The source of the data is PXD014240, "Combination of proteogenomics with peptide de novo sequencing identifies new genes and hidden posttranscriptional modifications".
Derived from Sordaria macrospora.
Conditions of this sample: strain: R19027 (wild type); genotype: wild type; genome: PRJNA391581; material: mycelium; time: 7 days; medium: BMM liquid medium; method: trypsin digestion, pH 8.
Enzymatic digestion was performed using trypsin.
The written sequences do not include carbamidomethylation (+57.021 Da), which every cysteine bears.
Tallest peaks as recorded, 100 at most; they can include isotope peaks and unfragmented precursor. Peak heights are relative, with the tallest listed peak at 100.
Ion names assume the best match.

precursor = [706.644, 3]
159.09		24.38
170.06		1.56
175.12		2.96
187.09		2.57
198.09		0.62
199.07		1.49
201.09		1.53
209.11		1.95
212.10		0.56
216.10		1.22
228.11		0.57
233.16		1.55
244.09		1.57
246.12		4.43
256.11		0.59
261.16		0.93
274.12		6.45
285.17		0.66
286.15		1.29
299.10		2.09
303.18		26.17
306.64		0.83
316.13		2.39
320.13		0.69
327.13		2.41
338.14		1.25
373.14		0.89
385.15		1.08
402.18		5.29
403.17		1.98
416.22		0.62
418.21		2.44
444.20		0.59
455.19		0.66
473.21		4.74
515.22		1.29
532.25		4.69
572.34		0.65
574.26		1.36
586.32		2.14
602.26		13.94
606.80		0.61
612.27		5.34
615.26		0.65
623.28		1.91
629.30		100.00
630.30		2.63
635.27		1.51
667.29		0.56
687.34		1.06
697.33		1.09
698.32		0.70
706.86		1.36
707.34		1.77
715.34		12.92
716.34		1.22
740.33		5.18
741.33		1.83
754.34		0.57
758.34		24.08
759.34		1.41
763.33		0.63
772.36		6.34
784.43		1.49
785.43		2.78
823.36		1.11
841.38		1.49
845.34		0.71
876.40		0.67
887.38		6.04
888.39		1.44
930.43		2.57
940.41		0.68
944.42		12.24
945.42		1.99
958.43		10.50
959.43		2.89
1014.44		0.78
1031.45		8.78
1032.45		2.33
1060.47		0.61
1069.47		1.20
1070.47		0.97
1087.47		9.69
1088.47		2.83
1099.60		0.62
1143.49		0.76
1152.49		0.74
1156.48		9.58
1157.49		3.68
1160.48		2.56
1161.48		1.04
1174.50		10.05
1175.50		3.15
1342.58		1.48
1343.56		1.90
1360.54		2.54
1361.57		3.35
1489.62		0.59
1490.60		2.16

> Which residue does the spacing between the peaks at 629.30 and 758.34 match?
Subtraction gives 129.04, which matches the residue mass of glutamate (E) (129.04).

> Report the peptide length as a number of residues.
18 residues long.

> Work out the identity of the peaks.
* 159.09 = immonium W
* 175.12 = y1+
* 201.09 = internal AE
* 212.10 = internal PN
* 244.09 = internal DQ
* 246.12 = internal SW-CO
* 256.11 = internal SW-H2O
* 274.12 = internal SW
* 285.17 = y2-H2O+
* 286.15 = y2-NH3+
* 303.18 = y2+
* 306.64 = y5-NH3++
* 316.13 = internal WE
* 320.13 = internal HAE-H2O
* 327.13 = internal PND
* 338.14 = internal HAE
* 373.14 = internal GN[+0.9840]AE
* 402.18 = b3+
* 418.21 = y3+
* 444.20 = b8++
* 455.19 = internal PNDQ
* 473.21 = b4+
* 515.22 = y4-NH3+
* 532.25 = y4+
* 574.26 = a5+
* 602.26 = b5+
* 612.27 = y5-NH3+
* 629.30 = y5+
* 630.30 = y5+ isotope
* 687.34 = a6+
* 697.33 = b6-H2O+
* 715.34 = b6+
* 716.34 = b6+ isotope
* 740.33 = y6-H2O+
* 741.33 = y6-H2O+ isotope
* 758.34 = y6+
* 759.34 = y6+ isotope
* 772.36 = b7+
* 823.36 = y14++
* 887.38 = b8+
* 888.39 = b8+ isotope
* 930.43 = a9+
* 940.41 = b9-H2O+
* 944.42 = y7+
* 945.42 = y7+ isotope
* 958.43 = b9+
* 959.43 = b9+ isotope
* 1031.45 = y8+
* 1032.45 = y8+ isotope
* 1069.47 = b10-H2O+
* 1070.47 = b10-H2O+ isotope
* 1087.47 = b10+
* 1088.47 = b10+ isotope
* 1156.48 = b11-H2O+
* 1157.49 = b11-H2O+ isotope
* 1174.50 = b11+
* 1175.50 = b11+ isotope
* 1342.58 = b12-H2O+
* 1343.56 = b12-NH3+
* 1489.62 = b13+

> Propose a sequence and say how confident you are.
TYHAEIGN[+0.9840]AESWEPNDQR 99%

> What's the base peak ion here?
The peak at m/z 629.30 belongs to y5+, i.e. the last 5 residues (PNDQR), charge 1+.

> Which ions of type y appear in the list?
y1, y2, y3, y4, y5, y6, y7, y8 and y14.